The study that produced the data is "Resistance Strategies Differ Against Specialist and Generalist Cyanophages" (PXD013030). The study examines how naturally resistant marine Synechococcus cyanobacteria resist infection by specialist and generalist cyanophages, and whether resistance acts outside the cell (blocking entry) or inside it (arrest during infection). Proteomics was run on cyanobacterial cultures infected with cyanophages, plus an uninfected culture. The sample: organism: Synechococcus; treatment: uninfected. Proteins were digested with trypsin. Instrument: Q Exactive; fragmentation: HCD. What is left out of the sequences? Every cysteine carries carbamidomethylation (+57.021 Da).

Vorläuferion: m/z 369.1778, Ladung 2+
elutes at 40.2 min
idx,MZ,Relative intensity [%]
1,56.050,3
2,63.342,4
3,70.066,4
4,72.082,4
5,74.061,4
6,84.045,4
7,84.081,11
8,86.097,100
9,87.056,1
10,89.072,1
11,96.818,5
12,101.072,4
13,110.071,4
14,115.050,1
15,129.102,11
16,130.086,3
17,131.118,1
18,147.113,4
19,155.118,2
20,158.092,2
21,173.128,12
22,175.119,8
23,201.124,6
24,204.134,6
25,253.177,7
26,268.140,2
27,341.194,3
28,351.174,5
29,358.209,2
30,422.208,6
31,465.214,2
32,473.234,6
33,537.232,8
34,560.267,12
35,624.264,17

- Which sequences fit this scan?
  LSDAM[+15.9949]GK (99%)

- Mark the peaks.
  imm K-17 (84.081), imm L/I (86.097), y1-18 (129.102), y1-17 (130.086), y1 (147.113), a2 (173.128), b2 (201.124), y2 (204.134), y3 (351.174), y4-64 (358.209), y4 (422.208), y5-64 (473.234), y5 (537.232), y6-64 (560.267), y6 (624.264)

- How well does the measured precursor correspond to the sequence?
  Taking 369.1785 as the calculated m/z, the error equals -2.0 ppm.

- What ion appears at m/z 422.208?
  m/z 422.208 is assigned as y4, that is, the last 4 residues (AMGK), charge 1+.